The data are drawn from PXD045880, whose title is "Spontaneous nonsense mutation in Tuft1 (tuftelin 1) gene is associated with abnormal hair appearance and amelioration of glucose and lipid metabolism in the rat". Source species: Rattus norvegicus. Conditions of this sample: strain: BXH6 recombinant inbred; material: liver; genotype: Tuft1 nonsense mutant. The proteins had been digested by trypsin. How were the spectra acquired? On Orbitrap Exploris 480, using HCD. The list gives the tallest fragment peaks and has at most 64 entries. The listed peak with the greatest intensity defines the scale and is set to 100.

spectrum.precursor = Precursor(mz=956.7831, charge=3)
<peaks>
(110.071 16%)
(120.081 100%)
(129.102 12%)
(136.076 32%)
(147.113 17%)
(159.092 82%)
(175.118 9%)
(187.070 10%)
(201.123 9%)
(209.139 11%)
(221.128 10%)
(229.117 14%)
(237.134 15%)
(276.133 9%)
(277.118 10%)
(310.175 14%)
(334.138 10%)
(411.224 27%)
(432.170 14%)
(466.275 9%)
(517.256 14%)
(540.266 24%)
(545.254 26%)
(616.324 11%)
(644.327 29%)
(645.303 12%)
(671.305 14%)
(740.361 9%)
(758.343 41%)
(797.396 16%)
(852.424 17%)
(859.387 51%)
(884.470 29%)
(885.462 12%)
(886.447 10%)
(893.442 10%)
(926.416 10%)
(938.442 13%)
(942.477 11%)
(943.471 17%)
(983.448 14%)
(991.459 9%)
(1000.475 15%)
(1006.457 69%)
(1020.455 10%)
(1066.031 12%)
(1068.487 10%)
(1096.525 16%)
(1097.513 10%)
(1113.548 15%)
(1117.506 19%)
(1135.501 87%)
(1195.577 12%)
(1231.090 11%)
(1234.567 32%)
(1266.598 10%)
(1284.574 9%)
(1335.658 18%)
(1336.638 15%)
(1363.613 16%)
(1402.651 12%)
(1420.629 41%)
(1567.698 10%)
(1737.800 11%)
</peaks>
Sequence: GMWGLVNNAGISTFGEVEFTSMETYK, 99%
Mods: none | Monoisotopic mass: 2867.3146 Da | Mass error: +4.5 ppm | Intensity explained: 69% | Backbone bonds with an ion: 18 of 25 | Protein's organism: Rattus norvegicus | Neutral mass: 2867.327 Da
Interpreted peaks: 147.113 (y1); 310.175 (y2); 411.224 (y3); 540.266 (y4); 671.305 (y5); 758.343 (y6); 859.387 (y7); 1006.457 (y8); 1135.501 (y9); 1234.567 (y10); 1363.613 (y11); 1420.629 (y12); 1567.698 (y13); 432.170 (b4); 545.254 (b5); 644.327 (b6); 1000.475 (b10); 1113.548 (b11); 129.102 (y1-H2O); 740.361 (b7-H2O); 926.416 (b9-NH3); 983.448 (b10-NH3); 1096.525 (b11-NH3); 517.256 (a5); 616.324 (a6); 187.070 (internal GE); 201.123 (internal IS); 229.117 (internal EV); 277.118 (internal EF); 334.138 (internal FGE); 120.081 (imm. F); 136.076 (imm. Y); 159.092 (imm. W)